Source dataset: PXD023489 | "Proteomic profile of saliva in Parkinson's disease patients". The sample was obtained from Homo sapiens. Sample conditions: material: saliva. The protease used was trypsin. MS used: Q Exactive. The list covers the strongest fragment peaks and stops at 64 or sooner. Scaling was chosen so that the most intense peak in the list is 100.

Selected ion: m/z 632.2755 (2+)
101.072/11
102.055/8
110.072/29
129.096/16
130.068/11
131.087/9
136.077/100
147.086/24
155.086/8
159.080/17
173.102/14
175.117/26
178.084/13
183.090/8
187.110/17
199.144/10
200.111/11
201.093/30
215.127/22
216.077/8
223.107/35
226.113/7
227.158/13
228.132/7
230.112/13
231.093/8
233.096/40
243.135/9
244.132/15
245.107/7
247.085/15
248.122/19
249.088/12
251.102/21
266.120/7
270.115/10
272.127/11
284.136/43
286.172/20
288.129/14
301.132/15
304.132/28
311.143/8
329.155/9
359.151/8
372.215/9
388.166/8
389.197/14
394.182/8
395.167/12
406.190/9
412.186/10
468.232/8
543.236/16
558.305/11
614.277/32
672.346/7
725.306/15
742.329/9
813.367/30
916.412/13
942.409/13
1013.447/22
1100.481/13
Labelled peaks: 101.07 imm(Q) | 102.06 imm(E) | 110.07 imm(H) | 136.08 imm(Y) | 223.11 a2 | 251.10 b2 | 284.14 y2 | 304.13 b3-H2O | 394.18 y3-H2O | 395.17 y3-NH3 | 543.24 y4 | 614.28 y5 | 725.31 y6-NH3 | 742.33 y6 | 813.37 y7 | 942.41 y8 | 1013.45 y9 | 1100.48 y10
Match: YSAEAQAMQHQ
Estimated confidence: almost certain
Competing matches: none
Modifications: none; Calculated monoisotopic mass: 1262.5350 Da; Mass error: +1.2 ppm; Intensity explained: 43%; Bond coverage: 8 of 10; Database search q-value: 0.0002; Taxon: Homo sapiens; Measured neutral mass: 1262.536 Da; Order not fixed by the main ion series: M8-Q9, H10-Q11